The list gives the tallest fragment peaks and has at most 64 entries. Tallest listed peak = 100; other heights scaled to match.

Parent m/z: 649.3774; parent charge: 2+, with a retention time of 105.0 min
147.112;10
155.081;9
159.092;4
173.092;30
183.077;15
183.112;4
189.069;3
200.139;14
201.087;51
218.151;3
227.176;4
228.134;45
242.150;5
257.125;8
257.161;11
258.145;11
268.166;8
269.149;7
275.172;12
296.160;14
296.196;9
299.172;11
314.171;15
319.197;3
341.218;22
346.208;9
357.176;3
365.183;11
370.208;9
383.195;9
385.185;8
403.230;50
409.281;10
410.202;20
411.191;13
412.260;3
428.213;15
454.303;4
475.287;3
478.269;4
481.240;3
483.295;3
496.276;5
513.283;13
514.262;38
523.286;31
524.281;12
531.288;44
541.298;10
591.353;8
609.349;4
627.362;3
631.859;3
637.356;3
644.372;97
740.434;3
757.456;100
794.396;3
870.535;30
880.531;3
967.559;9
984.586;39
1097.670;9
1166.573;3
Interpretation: EALNLLIQGAQK
Posterior probability: 99%
PTMs: none | Chemical formula: C57H100N16O18 | Precursor mass error: +0.1 ppm | Backbone bonds with an ion: 10 of 11 | Protein: Uncharacterized protein (B9G79_09460, A0A1Z3N8I8) | Position in protein: 55-66
Annotation:
147.112,y1
275.172,y2
346.208,y3
403.230,y4
531.288,y5
644.372,y6
757.456,y7
870.535,y8
984.586,y9
1097.670,y10
201.087,b2
314.171,b3
428.213,b4
541.298,b5
257.161,y2-H2O
258.145,y2-NH3
514.262,y5-NH3
740.434,y7-NH3
967.559,y9-NH3
183.077,b2-H2O
296.160,b3-H2O
410.202,b4-H2O
411.191,b4-NH3
523.286,b5-H2O
637.356,b6-NH3
173.092,a2
200.139,internal LN-CO
227.176,internal LL
228.134,internal LN
242.150,internal IQ
257.125,internal QGA
299.172,internal ALN
341.218,internal LNL
370.208,internal IQGA
385.185,internal QGAQ
454.303,internal LNLL

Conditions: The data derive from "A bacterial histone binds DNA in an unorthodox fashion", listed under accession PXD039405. Conditions of this sample: organism: Bdellovibrio bacteriovorus; material: cells; extract: whole cell extract; method: Q Exactive, HCD, 120 min gradient. The peptides result from digestion with trypsin. Peptides were fragmented with HCD.